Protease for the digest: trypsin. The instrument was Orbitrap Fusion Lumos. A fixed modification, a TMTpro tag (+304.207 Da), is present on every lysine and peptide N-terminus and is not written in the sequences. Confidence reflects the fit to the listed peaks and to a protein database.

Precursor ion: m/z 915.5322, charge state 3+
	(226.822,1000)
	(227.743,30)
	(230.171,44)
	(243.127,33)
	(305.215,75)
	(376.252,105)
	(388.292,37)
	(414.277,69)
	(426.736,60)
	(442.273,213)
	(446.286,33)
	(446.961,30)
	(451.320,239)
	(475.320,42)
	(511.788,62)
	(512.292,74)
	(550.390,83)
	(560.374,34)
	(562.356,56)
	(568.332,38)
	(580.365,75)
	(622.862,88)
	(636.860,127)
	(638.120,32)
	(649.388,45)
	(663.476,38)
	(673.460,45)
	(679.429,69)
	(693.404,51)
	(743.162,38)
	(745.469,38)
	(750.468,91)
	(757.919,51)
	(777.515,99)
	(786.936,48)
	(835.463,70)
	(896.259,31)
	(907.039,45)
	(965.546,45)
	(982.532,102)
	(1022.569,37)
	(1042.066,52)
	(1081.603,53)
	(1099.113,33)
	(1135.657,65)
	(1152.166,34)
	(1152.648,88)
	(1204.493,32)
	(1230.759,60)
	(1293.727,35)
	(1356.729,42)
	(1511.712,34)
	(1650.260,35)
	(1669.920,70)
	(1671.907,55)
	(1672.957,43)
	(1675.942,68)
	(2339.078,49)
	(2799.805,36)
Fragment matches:
m/z 451.320: y1 +K
m/z 550.390: y2 +V
m/z 663.476: y3 +L
m/z 777.515: y4 +N
m/z 1230.759: y8
m/z 1152.166: y18^2+
m/z 442.273: b1 +H
m/z 426.736: b5^2+
m/z 965.546: b6 +L
m/z 1022.569: b7 +G
m/z 511.788: b7^2+
m/z 1135.657: b8 +L
m/z 568.332: b8^2+
m/z 636.860: b9^2+ +H
m/z 693.404: b10^2+ +L
m/z 757.919: b11^2+ +E
m/z 414.277: a1
m/z 305.215: tag ion
m/z 512.292: b7^2+ M+1
Candidates:
1. HPNQALGLHLEGPWLNLVK, probability 99%
Modified residues: only the fixed ones; Chemical formula: C115[13C]14H204N30[15N]4O31; Monoisotopic mass: 2743.5783 Da; Matched intensity: 34%; Bond coverage: 12 of 18; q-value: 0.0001